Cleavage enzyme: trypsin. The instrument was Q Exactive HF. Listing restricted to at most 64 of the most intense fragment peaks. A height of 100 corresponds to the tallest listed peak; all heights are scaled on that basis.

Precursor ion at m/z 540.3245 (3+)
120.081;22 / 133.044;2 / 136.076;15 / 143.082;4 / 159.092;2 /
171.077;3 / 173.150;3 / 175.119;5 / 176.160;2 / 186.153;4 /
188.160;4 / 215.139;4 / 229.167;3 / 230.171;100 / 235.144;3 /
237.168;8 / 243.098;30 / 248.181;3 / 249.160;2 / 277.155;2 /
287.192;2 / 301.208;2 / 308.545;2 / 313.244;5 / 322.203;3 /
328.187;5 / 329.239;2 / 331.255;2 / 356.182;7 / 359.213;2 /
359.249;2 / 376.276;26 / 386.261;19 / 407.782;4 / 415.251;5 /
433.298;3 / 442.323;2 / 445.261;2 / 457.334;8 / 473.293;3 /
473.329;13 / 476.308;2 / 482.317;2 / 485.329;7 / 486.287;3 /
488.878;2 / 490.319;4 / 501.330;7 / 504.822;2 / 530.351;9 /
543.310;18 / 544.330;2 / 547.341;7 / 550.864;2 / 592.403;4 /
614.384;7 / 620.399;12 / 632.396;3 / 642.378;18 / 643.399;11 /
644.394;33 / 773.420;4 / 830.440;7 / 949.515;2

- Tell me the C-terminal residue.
  K (lysine).

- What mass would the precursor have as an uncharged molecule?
  From (m/z − 1.00728) × 3 we get 1617.952 Da.

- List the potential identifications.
  (+42.01)-AELYVK(+229.16)PGNK(+229.16)
Confidence: confident
Other possibilities: none found

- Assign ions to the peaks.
  y1 (376.276) | y2 (490.319) | y3 (547.341) | y4 (644.394) | y5^2+ (501.330) | y6^2+ (550.864) | y7^2+ (632.396) | b2 (243.098) | b3 (356.182) | y1-NH3 (359.249) | y2-NH3 (473.293) | a3 (328.187) | YVK(+229.16) internal (620.399) | Y immonium (136.076) | whole tag (230.171)

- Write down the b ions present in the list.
  b2 and b3.

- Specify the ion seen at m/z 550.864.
  m/z 550.864 represents y6^2+, namely the last 6 residues (VKPGNK), charge 2+.

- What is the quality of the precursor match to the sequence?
  +1.3 ppm, based on a calculated m/z of 540.3238.